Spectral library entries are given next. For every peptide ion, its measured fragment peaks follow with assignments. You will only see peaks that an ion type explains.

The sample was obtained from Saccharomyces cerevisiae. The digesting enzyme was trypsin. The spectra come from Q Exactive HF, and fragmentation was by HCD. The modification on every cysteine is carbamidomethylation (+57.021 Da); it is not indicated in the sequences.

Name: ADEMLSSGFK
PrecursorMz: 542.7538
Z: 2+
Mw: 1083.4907
m_z: [102.055, 104.053, 120.081, 129.102, 130.087, 147.113, 159.077, 173.129, 183.113, 187.071, 201.123, 217.082, 245.077, 294.181, 316.114, 351.206, 376.117, 438.235, 525.266, 638.351, 769.392, 880.421, 898.432, 1013.462]
abundance: [49, 21, 76, 59, 28, 56, 60, 11, 12, 100, 24, 19, 37, 22, 54, 32, 10, 43, 100, 91, 59, 14, 30, 14]
label: ["immonium E", "immonium M", "immonium F", "y1-H2O", "y1-NH3", "y1", "a2", "int LS-CO", "int LS-H2O", "b2", "int LS", "int DE-CO", "int DE", "y2", "b3", "y3", "int DEM", "y4", "y5", "y6", "y7", "y8-H2O", "y8", "y9"]
Confidence in the match: 99%

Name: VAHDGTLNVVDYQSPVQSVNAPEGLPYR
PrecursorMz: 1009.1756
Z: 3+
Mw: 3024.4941
m_z: [101.071, 110.072, 136.076, 157.097, 169.134, 175.120, 183.149, 185.092, 187.108, 197.129, 198.088, 211.144, 216.098, 251.103, 279.098, 284.163, 292.130, 308.171, 325.187, 412.222, 416.223, 418.209, 423.197, 435.235, 454.234, 561.285, 581.266, 605.343, 656.837, 694.353, 807.418, 808.397, 831.437, 902.476, 907.464, 1006.534, 1016.517, 1115.584, 1121.561, 1202.617, 1284.625, 1313.642, 1330.675, 1412.680, 1481.699, 1499.712, 1526.799]
abundance: [22, 18, 53, 10, 32, 24, 14, 16, 10, 25, 12, 15, 18, 11, 10, 14, 13, 10, 38, 20, 13, 12, 10, 88, 11, 11, 13, 32, 9, 16, 21, 35, 100, 33, 47, 32, 80, 26, 35, 45, 15, 11, 20, 17, 10, 14, 23]
label: ["immonium Q", "immonium H", "immonium Y", "int SP-CO", "int PV-CO", "y1", "int LP-CO", "int SP", "int SV", "int PV", "int QS-H2O", "int LP", "int QS", "int DY-CO", "int DY", "int SPV", "int YQ", "b3", "int PVQ", "int QSPV", "y7++", "y3-NH3", "b4", "y3", "b9++", "b11++", "b6", "y5", "y12-H2O++", "b7", "y15++", "b8", "y7", "y8", "b9", "b10", "y9", "y10", "b11", "y11", "b12", "y12-NH3", "y12", "b13", "b14-H2O", "b14", "y14"]
Confidence in the match: 99%

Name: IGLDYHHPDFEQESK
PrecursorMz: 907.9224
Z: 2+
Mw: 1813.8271
m_z: [101.071, 110.072, 129.102, 130.087, 136.076, 147.113, 234.145, 345.179, 363.189, 399.224, 474.223, 491.251, 562.288, 627.276, 671.352, 699.346, 708.812, 726.831, 767.357, 791.359, 808.412, 836.406, 851.378, 898.917, 979.437, 1048.487, 1098.480, 1116.496, 1253.554, 1324.598]
abundance: [11, 29, 31, 11, 24, 19, 42, 15, 11, 12, 13, 18, 13, 12, 26, 40, 13, 16, 23, 18, 36, 57, 14, 15, 100, 10, 12, 35, 13, 11]
label: ["immonium Q", "immonium H", "y1-H2O", "y1-NH3", "immonium Y", "y1", "y2", "y3-H2O", "y3", "b4", "y4-NH3", "y4", "b5", "y10++", "a6", "b6", "y11++", "b12++", "y6", "b13++", "a7", "b7", "y14++", "prec-H2O++", "y8", "b9", "y9-H2O", "y9", "y10", "b11"]
Confidence in the match: 99%

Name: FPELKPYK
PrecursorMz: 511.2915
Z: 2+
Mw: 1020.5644
m_z: [120.081, 129.102, 130.086, 136.076, 147.113, 199.107, 217.134, 227.102, 242.187, 245.128, 261.124, 310.177, 340.187, 374.168, 389.219, 407.229, 428.750, 437.756, 468.283, 517.310, 728.396, 759.438, 777.451, 874.504]
abundance: [78, 47, 18, 34, 23, 14, 15, 20, 7, 10, 6, 6, 14, 7, 8, 43, 13, 100, 6, 6, 9, 12, 44, 25]
label: ["immonium F", "y1-H2O", "y1-NH3", "immonium Y", "y1", "int PE-CO", "a2", "int PE", "int LK", "b2", "int PY", "y2", "int PEL", "b3", "y3-H2O", "y3", "y7-H2O++", "y7++", "int PELK", "y4-H2O", "int PELKPY", "y6-H2O", "y6", "y7"]
Confidence in the match: 99%

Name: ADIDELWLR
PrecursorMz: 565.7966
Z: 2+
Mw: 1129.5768
m_z: [102.055, 158.093, 159.077, 159.092, 175.119, 187.071, 288.203, 358.162, 474.283, 587.368, 716.411, 831.437, 944.519]
abundance: [10, 11, 28, 17, 74, 28, 19, 17, 40, 38, 52, 100, 26]
label: ["immonium E", "y1-NH3", "a2", "immonium W", "y1", "b2", "y2", "int IDE", "y3", "y4", "y5", "y6", "y7"]
Confidence in the match: 99%

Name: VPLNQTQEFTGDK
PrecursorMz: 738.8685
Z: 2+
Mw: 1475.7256
m_z: [120.081, 129.103, 130.087, 147.113, 169.134, 183.149, 197.129, 211.144, 212.103, 230.114, 240.097, 258.108, 310.212, 319.162, 325.188, 420.210, 567.280, 680.330, 680.826, 689.338, 696.321, 729.861, 730.363, 807.354, 824.380, 925.427, 1036.460, 1053.487, 1150.503, 1167.530, 1280.616, 1377.664]
abundance: [16, 66, 15, 30, 30, 45, 43, 27, 9, 10, 14, 15, 9, 21, 18, 24, 24, 14, 28, 100, 20, 9, 16, 10, 23, 46, 14, 20, 12, 81, 45, 10]
label: ["immonium F", "y1-H2O", "y1-NH3", "y1", "a2", "int PL-CO", "b2", "int PL", "int QT-H2O", "int QT", "int QE-H2O", "int QE", "b3", "y3", "int PLN", "y4", "y5", "y12-H2O++", "y12-NH3++", "y12++", "y6", "prec-H2O++", "prec-NH3++", "y7-NH3", "y7", "y8", "y9-NH3", "y9", "y10-NH3", "y10", "y11", "y12"]
Confidence in the match: 99%